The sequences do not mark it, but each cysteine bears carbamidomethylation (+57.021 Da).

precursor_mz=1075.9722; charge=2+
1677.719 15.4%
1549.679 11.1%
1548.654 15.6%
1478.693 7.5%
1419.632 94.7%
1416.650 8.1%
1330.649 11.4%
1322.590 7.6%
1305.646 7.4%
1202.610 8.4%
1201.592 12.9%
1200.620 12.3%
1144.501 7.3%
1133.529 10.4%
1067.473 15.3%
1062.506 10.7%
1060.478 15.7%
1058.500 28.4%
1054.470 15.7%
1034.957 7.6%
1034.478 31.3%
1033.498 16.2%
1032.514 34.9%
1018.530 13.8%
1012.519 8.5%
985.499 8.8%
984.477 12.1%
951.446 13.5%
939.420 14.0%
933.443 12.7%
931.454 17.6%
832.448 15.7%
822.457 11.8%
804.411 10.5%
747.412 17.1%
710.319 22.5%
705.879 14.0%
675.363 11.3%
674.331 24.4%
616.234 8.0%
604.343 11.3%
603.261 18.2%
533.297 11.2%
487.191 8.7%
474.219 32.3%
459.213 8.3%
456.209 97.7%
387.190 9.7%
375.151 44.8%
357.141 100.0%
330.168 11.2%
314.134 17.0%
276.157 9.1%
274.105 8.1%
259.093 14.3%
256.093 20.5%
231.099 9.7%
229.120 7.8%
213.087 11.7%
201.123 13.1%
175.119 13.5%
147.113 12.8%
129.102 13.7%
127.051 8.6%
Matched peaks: 357.14 (b3-H2O+), 456.21 (b4-H2O+), 1419.63 (y12+), 375.15 (b3+), 474.22 (b4+), 710.32 (y12++), 256.09 (b2-H2O+), 603.26 (b5+), 1548.65 (y13+), 1677.72 (y14+), 1067.47 (p-NH3++), 259.09 (int EE), 939.42 (y16++), 129.10 (y1-H2O+), 201.12 (int TV), 147.11 (y1+), 933.44 (y8+), 213.09 (int ET-H2O), 675.36 (y6+), 330.17 (int ETV), 533.30 (y4+), 1062.51 (y9+), 804.41 (y7+), 231.10 (int ET), 387.19 (y3-H2O+), 276.16 (y2+), 274.11 (b2+), 229.12 (int VE), 1322.59 (y11+)
Top candidate: [Carbamyl]-TETVEEPMEEEEAAKEEK
Assignment confidence: 0.99
PTMs: carbamylation on the N-terminus | Elemental formula: C87H139N21O40S | Bond coverage: 13 of 17 | Source protein: Endoplasmin (HSP90B1, P14625) | Neutral mass: 2149.930 Da

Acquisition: Origin (species): Homo sapiens. Sample details: material: cell line; strain: SNU119. The sample was digested using trypsin. The peptide ions were fragmented by HCD.